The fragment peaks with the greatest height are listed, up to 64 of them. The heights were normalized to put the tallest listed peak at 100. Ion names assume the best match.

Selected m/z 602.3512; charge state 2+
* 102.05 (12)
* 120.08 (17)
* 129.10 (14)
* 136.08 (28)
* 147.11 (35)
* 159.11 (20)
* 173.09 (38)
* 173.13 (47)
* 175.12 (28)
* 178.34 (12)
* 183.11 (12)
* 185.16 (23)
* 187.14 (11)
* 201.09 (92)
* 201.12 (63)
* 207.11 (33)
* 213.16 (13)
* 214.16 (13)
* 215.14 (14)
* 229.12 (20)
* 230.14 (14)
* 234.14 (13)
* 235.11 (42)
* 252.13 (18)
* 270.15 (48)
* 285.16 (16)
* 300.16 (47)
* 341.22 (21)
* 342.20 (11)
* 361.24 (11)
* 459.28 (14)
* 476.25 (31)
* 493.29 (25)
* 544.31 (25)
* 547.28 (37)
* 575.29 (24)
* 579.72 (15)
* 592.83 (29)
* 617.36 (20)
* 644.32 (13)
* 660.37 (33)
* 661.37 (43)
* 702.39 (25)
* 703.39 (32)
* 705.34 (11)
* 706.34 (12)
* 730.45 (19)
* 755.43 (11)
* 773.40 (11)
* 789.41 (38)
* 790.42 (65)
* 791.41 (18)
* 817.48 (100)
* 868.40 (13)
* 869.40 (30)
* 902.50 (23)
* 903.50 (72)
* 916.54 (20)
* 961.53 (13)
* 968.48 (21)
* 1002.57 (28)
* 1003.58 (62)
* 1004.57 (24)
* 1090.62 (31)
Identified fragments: 147.11 y1 +K; 361.24 y3 +TI; 617.36 y5 +QQ; 730.45 y6 +L; 817.48 y7 +S; 916.54 y8 +V; 1003.58 y9 +S; 1090.62 y10 +S; 201.12 b2 +LS; 129.10 y1-H2O; 493.29 y9-H2O 2+; 183.11 b2-H2O; 270.15 b3-H2O; 173.13 a2
Leading candidate: LSSVSLQQTIK (confident)
Monoisotopic mass: 1202.6871 Da | Precursor error: +0.7 ppm | Share of listed intensity explained: 29% | Protein match: Spermatogenesis-associated protein 31H1 (SPATA31H1, Q68DN1) | Taxon: Homo sapiens | Measured neutral mass: 1202.688 Da | Order not fixed by the main ion series: T9-I10

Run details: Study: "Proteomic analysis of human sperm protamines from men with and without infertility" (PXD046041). The sample was sourced from Homo sapiens. Hypotonic sperm lysis, reduction/alkylation, HCl acid extraction and TCA precipitation of protamines; SDS-PAGE protamine 1/2 bands digested with trypsin, chymotrypsin or elastase; nanoLC C18 30 min gradient, Orbitrap Fusion Lumos data-dependent MS/MS. The sample: material: sperm; extract: acid-extracted protamines, gel bands of protamine 1 and 2. Proteolysis was carried out with trypsin. Acquisition was done on Orbitrap Fusion Lumos.